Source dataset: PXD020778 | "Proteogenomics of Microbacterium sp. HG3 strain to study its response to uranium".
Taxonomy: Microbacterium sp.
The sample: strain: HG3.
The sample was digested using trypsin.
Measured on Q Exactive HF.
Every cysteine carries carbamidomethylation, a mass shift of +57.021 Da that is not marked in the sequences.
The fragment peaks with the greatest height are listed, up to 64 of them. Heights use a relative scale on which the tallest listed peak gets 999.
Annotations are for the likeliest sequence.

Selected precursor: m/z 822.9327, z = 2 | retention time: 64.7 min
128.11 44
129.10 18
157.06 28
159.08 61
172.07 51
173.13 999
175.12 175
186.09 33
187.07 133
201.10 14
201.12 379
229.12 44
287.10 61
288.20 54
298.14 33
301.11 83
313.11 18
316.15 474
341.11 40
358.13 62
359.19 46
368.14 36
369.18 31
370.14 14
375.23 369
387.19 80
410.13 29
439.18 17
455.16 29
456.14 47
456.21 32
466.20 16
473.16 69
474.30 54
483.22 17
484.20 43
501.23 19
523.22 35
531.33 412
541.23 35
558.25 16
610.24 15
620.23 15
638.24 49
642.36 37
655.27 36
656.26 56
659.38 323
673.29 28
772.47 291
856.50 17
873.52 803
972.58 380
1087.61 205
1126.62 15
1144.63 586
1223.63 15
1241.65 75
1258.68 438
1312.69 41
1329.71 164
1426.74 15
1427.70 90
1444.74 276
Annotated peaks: 175.12 y1+ +R | 288.20 y2+ +L | 375.23 y3+ +S | 474.30 y4+ +V | 531.33 y5+ +G | 659.38 y6+ +Q | 772.47 y7+ +L | 873.52 y8+ +T | 972.58 y9+ +V | 1087.61 y10+ +D | 1144.63 y11+ +G | 1258.68 y12+ +N | 1329.71 y13+ +A | 1444.74 y14+ +D | 201.12 b2+ +SI | 316.15 b3+ +D | 387.19 b4+ +A | 501.23 b5+ +N | 558.25 b6+ +G | 642.36 y6-NH3+ | 1126.62 y11-H2O+ | 1241.65 y12-NH3+ | 1312.69 y13-NH3+ | 1426.74 y14-H2O+ | 1427.70 y14-NH3+ | 298.14 b3-H2O+ | 369.18 b4-H2O+ | 483.22 b5-H2O+ | 484.20 b5-NH3+ | 541.23 b6-NH3+ | 655.27 b7-H2O+ | 656.26 b7-NH3+ | 173.13 a2+ | 359.19 a4+ | 159.08 internal DA-CO | 172.07 internal NG | 186.09 internal AN | 187.07 internal DA | 229.12 internal ID | 287.10 internal NGD | 301.11 internal DAN | 358.13 internal DANG
Best match: SIDANGDVTLQGVSLR
Assignment confidence: 99%
Alternatives: nothing close
Modified residues: none; Formula: C68H117N21O26; Theoretical neutral mass: 1643.8479 Da; Backbone bonds with an ion: 14 of 15; Measured neutral mass: 1643.851 Da; Order not shown by the fragments: S1-I2